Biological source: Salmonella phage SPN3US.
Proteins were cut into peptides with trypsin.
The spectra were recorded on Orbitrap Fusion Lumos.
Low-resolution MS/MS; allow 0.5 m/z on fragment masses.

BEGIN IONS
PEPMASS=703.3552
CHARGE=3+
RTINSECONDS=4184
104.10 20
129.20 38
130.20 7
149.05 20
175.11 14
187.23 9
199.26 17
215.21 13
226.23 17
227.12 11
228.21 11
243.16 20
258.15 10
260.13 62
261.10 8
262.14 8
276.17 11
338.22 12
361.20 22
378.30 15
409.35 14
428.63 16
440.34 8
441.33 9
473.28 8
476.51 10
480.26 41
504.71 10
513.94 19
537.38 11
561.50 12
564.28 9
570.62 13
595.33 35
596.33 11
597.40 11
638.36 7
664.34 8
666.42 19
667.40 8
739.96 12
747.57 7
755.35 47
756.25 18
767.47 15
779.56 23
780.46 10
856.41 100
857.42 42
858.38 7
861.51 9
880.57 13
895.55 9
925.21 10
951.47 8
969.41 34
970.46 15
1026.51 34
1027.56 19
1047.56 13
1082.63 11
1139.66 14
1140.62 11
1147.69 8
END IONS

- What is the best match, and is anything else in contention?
  MQTPKPTLELLTC[+57.0215]DAAYR (99%)

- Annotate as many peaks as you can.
  m/z 175.11: y1
m/z 338.22: y2
m/z 409.35: y3
m/z 480.26: y4
m/z 595.33: y5
m/z 755.35: y6
m/z 378.30: y6(2+)
m/z 856.41: y7
m/z 969.41: y8
m/z 1082.63: y9
m/z 925.21: y16(2+)
m/z 260.13: b2
m/z 361.20: b3
m/z 1026.51: b9
m/z 513.94: b9(2+)
m/z 1139.66: b10
m/z 570.62: b10(2+)
m/z 951.47: y8-18
m/z 243.16: b2-17
m/z 666.42: b6-17
m/z 767.47: b7-17
m/z 880.57: b8-17
m/z 561.50: b10-18(2+)
m/z 104.10: M immonium
m/z 596.33: y5 13C
m/z 667.40: b6-17 13C
m/z 756.25: y6 13C
m/z 857.42: y7 13C
m/z 970.46: y8 13C
m/z 1027.56: b9 13C
m/z 1140.62: b10 13C

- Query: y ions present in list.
  y1, y2, y3, y4, y5, y6, y7, y8, y9 and y16.

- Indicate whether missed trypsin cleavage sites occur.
  No, none.

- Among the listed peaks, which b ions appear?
  b2, b3, b9 and b10.

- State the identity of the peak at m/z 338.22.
  At m/z 338.22 the ion is y2, which denotes the last 2 residues (YR), charge 1+.